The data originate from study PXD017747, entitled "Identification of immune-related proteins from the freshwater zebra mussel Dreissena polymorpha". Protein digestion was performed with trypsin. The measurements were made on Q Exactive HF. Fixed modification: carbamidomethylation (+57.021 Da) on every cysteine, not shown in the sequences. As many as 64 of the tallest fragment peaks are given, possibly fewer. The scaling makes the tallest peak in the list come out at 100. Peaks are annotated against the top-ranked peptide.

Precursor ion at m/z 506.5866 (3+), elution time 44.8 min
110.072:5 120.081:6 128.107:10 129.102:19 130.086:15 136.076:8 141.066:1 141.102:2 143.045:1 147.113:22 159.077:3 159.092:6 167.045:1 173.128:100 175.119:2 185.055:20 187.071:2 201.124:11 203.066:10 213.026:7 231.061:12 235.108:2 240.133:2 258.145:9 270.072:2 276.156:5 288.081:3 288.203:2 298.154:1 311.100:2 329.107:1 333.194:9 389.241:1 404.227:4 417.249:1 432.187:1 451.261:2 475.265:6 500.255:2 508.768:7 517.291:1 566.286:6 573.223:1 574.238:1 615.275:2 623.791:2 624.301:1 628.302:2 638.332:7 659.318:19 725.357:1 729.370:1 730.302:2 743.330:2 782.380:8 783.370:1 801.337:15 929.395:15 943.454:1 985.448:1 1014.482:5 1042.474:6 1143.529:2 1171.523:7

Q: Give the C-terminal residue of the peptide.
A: K, lysine.

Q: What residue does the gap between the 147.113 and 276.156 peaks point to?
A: The two peaks differ by 129.043; this matches glutamate (E), residue mass 129.043.

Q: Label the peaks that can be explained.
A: 147.113 (y1), 276.156 (y2), 389.241 (y3), 517.291 (y4), 451.261 (y7 2+), 508.768 (y8 2+), 566.286 (y9 2+), 623.791 (y10 2+), 659.318 (y11 2+), 201.124 (b2), 129.102 (y1-H2O), 130.086 (y1-NH3), 258.145 (y2-H2O), 500.255 (y8-NH3 2+), 173.128 (a2), 159.077 (AD-CO internal), 187.071 (AD internal), 203.066 (DD-CO internal), 231.061 (DD internal)

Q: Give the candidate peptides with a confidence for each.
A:
  SIADDDRIDQLEK (confidence 0.99)

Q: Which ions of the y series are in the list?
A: y1, y2, y3, y4, y7, y8, y9, y10 and y11.

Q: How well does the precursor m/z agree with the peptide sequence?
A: m/z calculated: 506.5862. Resulting error: +0.7 ppm.

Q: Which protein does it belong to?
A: Tropomyosin (DPMN_114642, A0A9D4QRY0), residues 134 to 146.

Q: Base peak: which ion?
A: m/z: 173.128 | Ion: a2 | Description: the first 2 residues (SI), charge 1+, minus CO